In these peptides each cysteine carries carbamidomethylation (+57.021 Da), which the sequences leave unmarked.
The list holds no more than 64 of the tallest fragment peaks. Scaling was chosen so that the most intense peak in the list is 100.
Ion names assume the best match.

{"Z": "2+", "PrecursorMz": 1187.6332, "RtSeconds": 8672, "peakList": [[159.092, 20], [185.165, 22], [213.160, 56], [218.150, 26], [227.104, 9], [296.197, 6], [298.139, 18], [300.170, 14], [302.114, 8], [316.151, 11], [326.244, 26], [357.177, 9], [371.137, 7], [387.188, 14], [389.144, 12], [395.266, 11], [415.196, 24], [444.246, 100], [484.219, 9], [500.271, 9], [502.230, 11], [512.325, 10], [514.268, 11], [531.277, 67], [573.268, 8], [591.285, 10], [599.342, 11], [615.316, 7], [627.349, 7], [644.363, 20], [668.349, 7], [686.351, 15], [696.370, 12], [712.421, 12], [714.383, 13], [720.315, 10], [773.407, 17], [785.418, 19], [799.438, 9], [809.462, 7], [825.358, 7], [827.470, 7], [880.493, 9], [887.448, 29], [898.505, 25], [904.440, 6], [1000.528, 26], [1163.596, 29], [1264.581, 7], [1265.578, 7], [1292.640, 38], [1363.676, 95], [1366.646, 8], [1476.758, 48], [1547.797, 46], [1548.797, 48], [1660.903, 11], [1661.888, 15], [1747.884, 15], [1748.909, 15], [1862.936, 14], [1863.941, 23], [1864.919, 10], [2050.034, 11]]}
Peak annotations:
y2 218.150
y4 444.246
y5 531.277
y6 644.363
y7 773.407
y8 887.448
y9 1000.528
y10 1163.596
y11 1292.640
y12 1363.676
y13 1476.758
y14 1547.797
y17 1862.936
b2 213.160
b3 326.244
b4 512.325
b5 627.349
b6 714.383
b7 827.470
b8 898.505
b6-H2O 696.370
b7-H2O 809.462
b8-H2O 880.493
a2 185.165
int(PE) 227.104
int(PEA) 298.139
int(LW) 300.170
int(WD) 302.114
int(DSL) 316.151
int(LNE) 357.177
int(WDS-H2O) 371.137
int(DSLA) 387.188
int(WDS) 389.144
int(LWD) 415.196
int(LWDS) 502.230
int(VLWD) 514.268
imm(W) 159.092
y14 13C 1548.797
y17 13C 1863.941
Rank 1: IVLWDSLAIAEYLNELSPEAK - 99%
PTMs: none
Theoretical neutral mass: 2373.2468 Da
Mass error: +2.1 ppm
Matched intensity: 79%
Bonds covered: 17 of 20
Protein match: Glutathione S-transferase family protein (gst, Q6MIC7)
Position in protein: 72-92
Taxon: Bdellovibrio bacteriovorus
Observed mass: 2373.252 Da
Order taken from the database: I1-V2, P18-E19, A20-K21

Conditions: Experimental condition: organism: Bdellovibrio bacteriovorus; material: cells; extract: whole cell extract; method: Q Exactive, HCD, 120 min gradient. Enzyme used for proteolysis: trypsin. Precursor fragmentation: HCD.